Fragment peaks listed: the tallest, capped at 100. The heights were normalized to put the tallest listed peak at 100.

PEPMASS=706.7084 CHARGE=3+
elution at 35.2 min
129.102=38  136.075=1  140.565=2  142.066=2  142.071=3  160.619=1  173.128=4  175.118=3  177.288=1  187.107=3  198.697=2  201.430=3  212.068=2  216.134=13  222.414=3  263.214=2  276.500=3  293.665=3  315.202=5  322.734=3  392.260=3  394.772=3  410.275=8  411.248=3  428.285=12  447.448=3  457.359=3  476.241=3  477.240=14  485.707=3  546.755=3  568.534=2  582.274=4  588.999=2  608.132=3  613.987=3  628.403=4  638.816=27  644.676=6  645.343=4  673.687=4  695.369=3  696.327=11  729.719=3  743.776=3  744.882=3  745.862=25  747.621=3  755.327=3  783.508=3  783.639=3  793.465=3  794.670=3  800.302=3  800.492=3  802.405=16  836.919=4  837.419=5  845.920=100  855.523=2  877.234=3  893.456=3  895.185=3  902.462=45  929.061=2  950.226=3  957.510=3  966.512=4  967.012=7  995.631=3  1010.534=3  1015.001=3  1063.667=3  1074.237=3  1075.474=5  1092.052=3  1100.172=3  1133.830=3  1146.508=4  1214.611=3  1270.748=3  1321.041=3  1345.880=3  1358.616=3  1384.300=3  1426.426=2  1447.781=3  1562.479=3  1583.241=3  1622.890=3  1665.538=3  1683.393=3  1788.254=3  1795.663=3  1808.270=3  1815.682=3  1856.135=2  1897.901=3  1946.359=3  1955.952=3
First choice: VSKISLVDLAGSERADSSGAR (high)
Theoretical neutral mass: 2117.1077 Da | Cleavages seen: 12 of 20 | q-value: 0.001 | Protein: Kinesin-like protein KIF1C (KIF1C, O43896) | Species: Homo sapiens | Measured neutral mass: 2117.103 Da
Identified fragments:
mz,ion
175.118,y1 +R
477.240,y5
546.755,y11 2+
582.274,y12 2+ +A
638.816,y13 2+ +L
696.327,y14 2+ +D
745.862,y15 2+ +V
802.405,y16 2+ +L
845.920,y17 2+ +S
902.462,y18 2+ +I
966.512,y19 2+ +K
644.676,y19 3+
673.687,y20 3+ +S
187.107,b2 +VS
315.202,b3 +K
428.285,b4 +I
628.403,b6 +SL
1075.474,y11-NH3
1146.508,y12-NH3
836.919,y17-H2O 2+
893.456,y18-H2O 2+
957.510,y19-H2O 2+
410.275,b4-H2O
216.134,int SK
837.419,y17-H2O 2+ isotope
967.012,y19 2+ isotope

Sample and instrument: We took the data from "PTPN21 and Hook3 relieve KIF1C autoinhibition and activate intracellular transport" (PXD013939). Sample species: Homo sapiens. Recorded for this sample: material: purified recombinant KIF1C-GFP; treatment: none (KIF1C alone); salt: 150 mM NaCl. The peptides result from digestion with trypsin. Instrument used: Orbitrap Fusion.